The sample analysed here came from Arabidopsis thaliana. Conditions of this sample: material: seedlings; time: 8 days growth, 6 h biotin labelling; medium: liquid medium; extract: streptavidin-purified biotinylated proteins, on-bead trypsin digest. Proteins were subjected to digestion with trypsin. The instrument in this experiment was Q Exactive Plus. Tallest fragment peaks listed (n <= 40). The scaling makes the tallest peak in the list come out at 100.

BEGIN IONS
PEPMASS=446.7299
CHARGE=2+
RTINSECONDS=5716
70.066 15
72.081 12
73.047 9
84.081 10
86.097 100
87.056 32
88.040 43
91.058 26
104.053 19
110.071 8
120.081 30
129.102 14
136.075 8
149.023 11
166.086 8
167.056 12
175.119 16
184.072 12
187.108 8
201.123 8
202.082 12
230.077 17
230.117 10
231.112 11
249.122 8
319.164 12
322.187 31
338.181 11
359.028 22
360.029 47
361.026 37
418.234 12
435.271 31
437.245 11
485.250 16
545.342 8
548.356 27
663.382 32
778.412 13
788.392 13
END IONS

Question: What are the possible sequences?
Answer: NDDLIRF (0.99)

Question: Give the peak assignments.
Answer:
imm. L/I 86.097
imm. D 88.040
a1 87.056
y5 663.382
y2 322.187
y3 435.271
imm. F 120.081
y4 548.356
b2 230.077
y6 778.412
a2 202.082
y1 166.086

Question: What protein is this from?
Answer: TOM1-like protein 1 (TOL1, Q9LFL3), residues 401 to 407; the same sequence is also encoded elsewhere (other genes: 1).

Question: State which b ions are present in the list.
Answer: b2.